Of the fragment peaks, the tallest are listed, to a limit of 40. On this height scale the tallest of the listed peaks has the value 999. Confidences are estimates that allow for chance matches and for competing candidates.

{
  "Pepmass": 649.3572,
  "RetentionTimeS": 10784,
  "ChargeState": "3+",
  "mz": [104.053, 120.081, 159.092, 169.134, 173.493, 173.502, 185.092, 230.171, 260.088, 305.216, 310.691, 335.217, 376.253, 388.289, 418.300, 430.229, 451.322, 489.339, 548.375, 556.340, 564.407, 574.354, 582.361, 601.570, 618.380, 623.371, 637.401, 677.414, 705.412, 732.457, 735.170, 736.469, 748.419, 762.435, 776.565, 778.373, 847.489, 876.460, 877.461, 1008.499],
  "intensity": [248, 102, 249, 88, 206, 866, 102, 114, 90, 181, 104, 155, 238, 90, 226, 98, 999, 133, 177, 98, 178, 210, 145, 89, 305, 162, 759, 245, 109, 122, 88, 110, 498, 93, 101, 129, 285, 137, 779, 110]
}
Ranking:
* (tmtpro)-ALESGDMTTVWK(tmtpro), probability 99%
Chemical formula: C74[13C]14H142N16[15N]4O26S
Calculated mass: 1945.0476 Da
Error: +1.1 ppm
Intensity explained: 52%
Cleavages seen: 10 of 11
Source protein: Ras GTPase-activating-like protein IQGAP1 (Iqgap1, Q9JKF1)
Residues: 466-477
Neutral mass: 1945.050 Da
Residues whose order the peaks leave open: none
Peak identities: 451.322 = y1; 877.461 = b6; 637.401 = y2; 618.380 = b3; 159.092 = immonium W; 104.053 = immonium M; 677.414 = a4; 376.253 = b1; 305.216 = tag ion; 489.339 = b2; 1008.499 = b7; 736.469 = y3; 705.412 = b4; 310.691 = y2-NH3++; 762.435 = b5; 260.088 = internal-SGD

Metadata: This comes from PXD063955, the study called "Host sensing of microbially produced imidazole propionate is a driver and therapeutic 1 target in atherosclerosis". Biological source: Mus musculus. Proteins were digested with trypsin. Fragment spectra were generated by HCD and measured on Orbitrap Fusion.